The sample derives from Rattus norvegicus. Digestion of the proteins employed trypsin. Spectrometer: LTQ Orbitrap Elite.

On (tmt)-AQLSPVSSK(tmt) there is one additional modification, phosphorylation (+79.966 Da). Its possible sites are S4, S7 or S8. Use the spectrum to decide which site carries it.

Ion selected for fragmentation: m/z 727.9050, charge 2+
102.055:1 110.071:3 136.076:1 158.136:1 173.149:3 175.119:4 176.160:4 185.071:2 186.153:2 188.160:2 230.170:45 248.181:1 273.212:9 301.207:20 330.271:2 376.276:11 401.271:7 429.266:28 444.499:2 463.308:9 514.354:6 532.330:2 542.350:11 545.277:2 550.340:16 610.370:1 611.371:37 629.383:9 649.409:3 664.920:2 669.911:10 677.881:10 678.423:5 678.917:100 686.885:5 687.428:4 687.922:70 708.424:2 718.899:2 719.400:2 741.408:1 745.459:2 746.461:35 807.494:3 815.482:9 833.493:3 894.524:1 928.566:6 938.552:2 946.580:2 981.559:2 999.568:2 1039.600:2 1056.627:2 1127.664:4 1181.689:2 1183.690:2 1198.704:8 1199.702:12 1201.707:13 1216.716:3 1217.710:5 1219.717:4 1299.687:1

For y3 at 550.340, y4 at 649.409 and y5 at 746.461, S4 gives a match and placement on S7 gives none. y2 at 463.308, y3 at 550.340 and y5 at 746.461 can be matched with the modification on S4, but not with it on S8. Modified at S4: (tmt)-AQLS(ph)PVSSK(tmt).

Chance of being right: 0.99
Peaks accounted for: 678.917 (precursor-H3PO4^2+); 230.170 (cleaved tag); 611.371 (b4-H3PO4); 746.461 (y5); 429.266 (b2); 301.207 (b1); 550.340 (y3); 542.350 (b3); 376.276 (y1); 273.212 (a1); 463.308 (y2); 815.482 (y6-H3PO4); 401.271 (a2); 928.566 (y7-H3PO4); 514.354 (a3); 807.494 (b6-H3PO4); 649.409 (y4); 719.400 (precursor-H2O^2+ 13C); 718.899 (precursor-H2O^2+); 981.559 (b8-H3PO4); 1056.627 (y8-H3PO4); 532.330 (y3-H2O); 708.424 (b5-H3PO4); 894.524 (b7-H3PO4)